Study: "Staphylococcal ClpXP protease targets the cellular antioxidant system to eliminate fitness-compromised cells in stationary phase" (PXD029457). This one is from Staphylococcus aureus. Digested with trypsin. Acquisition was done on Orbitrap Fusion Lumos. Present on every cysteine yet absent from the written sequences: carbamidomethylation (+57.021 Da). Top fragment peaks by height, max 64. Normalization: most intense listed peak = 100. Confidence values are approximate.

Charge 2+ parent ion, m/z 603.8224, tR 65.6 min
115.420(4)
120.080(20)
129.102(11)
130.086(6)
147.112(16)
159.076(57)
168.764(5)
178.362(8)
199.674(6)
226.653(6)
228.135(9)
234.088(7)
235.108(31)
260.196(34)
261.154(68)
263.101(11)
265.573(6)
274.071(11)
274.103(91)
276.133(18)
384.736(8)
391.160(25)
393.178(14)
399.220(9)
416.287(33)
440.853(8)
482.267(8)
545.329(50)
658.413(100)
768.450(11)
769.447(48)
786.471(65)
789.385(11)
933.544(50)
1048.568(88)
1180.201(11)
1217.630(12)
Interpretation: SADFQIEGVLK
Confidence: confident, 99%
Modifications: none
Molecular formula: C54H87N13O18
Calculated mass: 1205.6292 Da
Precursor error: +0.9 ppm
Matched intensity: 78%
Bond coverage: 8 of 10
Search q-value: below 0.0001
Residues the ladder does not order: S1-A2, G8-V9
Labelled peaks:
115.420(4) = ?
120.080(20) = F immonium
129.102(11) = y1-H2O
130.086(6) = y1-NH3
147.112(16) = y1
159.076(57) = b2
168.764(5) = ?
178.362(8) = ?
199.674(6) = ?
226.653(6) = ?
228.135(9) = ?
234.088(7) = ?
235.108(31) = DF-CO internal
260.196(34) = y2
261.154(68) = ?
263.101(11) = DF internal
265.573(6) = ?
274.071(11) = ?
274.103(91) = b3
276.133(18) = FQ internal
384.736(8) = y7-H2O²⁺
391.160(25) = DFQ internal
393.178(14) = ?
399.220(9) = ?
416.287(33) = y4
440.853(8) = ?
482.267(8) = ?
545.329(50) = y5
658.413(100) = y6
768.450(11) = ?
769.447(48) = y7-NH3
786.471(65) = y7
789.385(11) = ?
933.544(50) = y8
1048.568(88) = y9
1180.201(11) = ?
1217.630(12) = ?